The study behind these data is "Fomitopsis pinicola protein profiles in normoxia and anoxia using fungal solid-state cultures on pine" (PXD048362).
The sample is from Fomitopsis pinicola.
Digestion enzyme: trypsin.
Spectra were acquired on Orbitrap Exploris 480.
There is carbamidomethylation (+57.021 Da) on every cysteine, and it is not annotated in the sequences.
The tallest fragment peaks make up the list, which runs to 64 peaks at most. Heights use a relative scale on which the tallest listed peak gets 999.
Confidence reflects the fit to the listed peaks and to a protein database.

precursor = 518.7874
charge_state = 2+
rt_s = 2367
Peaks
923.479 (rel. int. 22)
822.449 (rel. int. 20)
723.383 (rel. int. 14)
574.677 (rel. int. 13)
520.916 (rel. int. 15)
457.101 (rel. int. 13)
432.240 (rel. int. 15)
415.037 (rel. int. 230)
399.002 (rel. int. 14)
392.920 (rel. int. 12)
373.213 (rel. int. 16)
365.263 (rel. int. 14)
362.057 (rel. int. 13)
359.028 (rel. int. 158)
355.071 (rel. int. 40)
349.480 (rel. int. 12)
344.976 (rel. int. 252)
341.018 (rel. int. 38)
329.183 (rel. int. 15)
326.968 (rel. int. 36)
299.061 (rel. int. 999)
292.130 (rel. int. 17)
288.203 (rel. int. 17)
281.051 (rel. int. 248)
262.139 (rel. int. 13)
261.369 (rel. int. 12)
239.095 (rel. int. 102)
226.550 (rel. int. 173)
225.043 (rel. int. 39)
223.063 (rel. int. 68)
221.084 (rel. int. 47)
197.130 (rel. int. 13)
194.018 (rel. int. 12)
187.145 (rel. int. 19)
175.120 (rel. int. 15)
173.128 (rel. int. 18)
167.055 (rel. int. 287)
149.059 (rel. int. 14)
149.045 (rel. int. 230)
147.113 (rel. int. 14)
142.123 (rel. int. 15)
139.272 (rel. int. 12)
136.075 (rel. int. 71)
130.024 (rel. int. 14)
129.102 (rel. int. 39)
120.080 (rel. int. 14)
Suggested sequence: ITVQYGLDK
ID confidence: probable
Other candidates: n/a
Mods: none
Elemental formula: C47H77N11O15
Monoisotopic mass: 1035.5601 Da
Error: +0.2 ppm
Explained intensity: 6%
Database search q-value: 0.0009
From protein: MARVEL domain-containing protein (FOMPIDRAFT_1026303, S8DKN9)
Observed mass: 1035.560 Da
What each peak is: 129.102 (y1-H2O), 136.075 (imm Y), 147.113 (y1), 187.145 (a2), 197.130 (b2-H2O), 262.139 (y2), 432.240 (y4), 822.449 (y7), 923.479 (y8)